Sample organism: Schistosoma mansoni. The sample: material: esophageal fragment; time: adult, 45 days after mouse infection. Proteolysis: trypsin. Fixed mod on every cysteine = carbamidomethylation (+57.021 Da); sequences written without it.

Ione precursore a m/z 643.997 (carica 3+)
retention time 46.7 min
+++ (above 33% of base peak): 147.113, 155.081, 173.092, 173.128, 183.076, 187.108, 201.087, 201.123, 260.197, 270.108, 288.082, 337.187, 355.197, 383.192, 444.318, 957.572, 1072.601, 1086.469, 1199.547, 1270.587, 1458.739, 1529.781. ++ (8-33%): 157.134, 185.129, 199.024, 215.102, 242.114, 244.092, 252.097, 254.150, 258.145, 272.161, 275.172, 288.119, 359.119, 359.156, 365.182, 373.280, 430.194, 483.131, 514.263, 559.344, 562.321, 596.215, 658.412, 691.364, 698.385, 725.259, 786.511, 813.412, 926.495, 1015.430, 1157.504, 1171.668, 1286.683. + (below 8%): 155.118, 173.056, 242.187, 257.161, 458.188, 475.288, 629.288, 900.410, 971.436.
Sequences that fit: {"EASLAGDDVDGNKVDALIK": 0.99}
PTMs: none; Monoisotopic mass: 1928.9691 Da; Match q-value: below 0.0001; Precursor neutral mass: 1928.969 Da
Explained peaks: 1072.601 (y10), 147.113 (y1), 957.572 (y9), 173.128 (internal SL-CO), 1458.739 (y14), 173.092 (a2), 187.108 (internal DV-CO), 444.318 (y4), 260.197 (y2), 270.108 (b3-H2O), 1529.781 (y15), 383.192 (b4-H2O), 201.087 (b2), 183.076 (b2-H2O), 288.082 (internal GDD), 201.123 (internal SL), 359.119 (internal AGDD), 658.412 (y6), 215.102 (internal DV), 559.344 (y5), 288.119 (b3), 786.511 (y7), 1171.668 (y11), 244.092 (internal AGD), 373.280 (y3), 254.150 (internal ASL-H2O), 185.129 (internal LA), 1286.683 (y12), 157.134 (internal LA-CO), 272.161 (internal ASL), 242.187 (y2-H2O), 173.056 (internal GD)